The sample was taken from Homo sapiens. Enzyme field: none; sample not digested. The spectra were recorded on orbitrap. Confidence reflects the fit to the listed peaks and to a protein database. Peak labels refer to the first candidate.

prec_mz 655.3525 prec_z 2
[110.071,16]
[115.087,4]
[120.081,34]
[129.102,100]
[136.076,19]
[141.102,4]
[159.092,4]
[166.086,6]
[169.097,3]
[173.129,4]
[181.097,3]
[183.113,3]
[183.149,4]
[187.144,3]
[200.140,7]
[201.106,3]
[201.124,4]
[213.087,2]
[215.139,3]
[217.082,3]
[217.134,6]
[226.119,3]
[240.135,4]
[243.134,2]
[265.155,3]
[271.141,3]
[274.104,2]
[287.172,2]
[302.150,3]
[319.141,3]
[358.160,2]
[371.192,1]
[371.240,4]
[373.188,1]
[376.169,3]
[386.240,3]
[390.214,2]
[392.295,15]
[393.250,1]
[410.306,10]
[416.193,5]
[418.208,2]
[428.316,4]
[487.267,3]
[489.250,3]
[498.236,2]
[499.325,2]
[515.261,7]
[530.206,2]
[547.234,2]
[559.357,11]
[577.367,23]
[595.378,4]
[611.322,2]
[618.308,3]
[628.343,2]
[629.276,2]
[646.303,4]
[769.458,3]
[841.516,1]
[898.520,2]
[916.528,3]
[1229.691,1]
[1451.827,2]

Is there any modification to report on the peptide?
None to report.

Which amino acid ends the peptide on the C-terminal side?
Phenylalanine [F].

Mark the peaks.
166.086  y1 +F
265.155  y2 +V
393.250  y3 +K
376.169  b3 +MPF
547.234  b5 +GN
646.303  b6 +V
916.528  y9-H2O
358.160  b3-H2O
530.206  b5-NH3
629.276  b6-NH3
201.106  a2
618.308  a6
120.081  imm(F)

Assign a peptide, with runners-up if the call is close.
MPFGNVISAKVF (prob. 99%)

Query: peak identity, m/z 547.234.
The peak at m/z 547.234 is b5: the first 5 residues (MPFGN), charge 1+.

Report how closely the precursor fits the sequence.
Against the calculated m/z of 655.3523, the error is +0.3 ppm.

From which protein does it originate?
CUGBP Elav-like family member 2 (CELF2, O95319), residues 444 to 455.